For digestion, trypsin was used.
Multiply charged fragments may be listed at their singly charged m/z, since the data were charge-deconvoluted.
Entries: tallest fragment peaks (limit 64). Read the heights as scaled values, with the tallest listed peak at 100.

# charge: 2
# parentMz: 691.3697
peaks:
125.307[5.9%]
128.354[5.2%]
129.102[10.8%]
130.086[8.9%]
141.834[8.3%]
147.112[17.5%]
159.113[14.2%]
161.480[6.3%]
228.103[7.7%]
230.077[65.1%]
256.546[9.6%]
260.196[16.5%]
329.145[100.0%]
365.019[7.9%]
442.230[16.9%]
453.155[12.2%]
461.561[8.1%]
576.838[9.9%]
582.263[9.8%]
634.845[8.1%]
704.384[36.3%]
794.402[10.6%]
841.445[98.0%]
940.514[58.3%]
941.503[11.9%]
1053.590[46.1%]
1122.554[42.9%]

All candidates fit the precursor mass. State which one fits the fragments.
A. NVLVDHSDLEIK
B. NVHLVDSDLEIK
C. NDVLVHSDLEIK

C, i.e. NDVLVHSDLEIK. The b and y ion matches total 5 for A, 4 for B and 11 for C.

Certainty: very strong
Fragment assignments: 129.102 -> y1-H2O, 130.086 -> y1-NH3, 147.112 -> y1, 230.077 -> b2, 260.196 -> y2, 329.145 -> b3, 442.230 -> b4, 576.838 -> y10++, 704.384 -> y6, 841.445 -> y7, 940.514 -> y8, 1053.590 -> y9, 1122.554 -> b10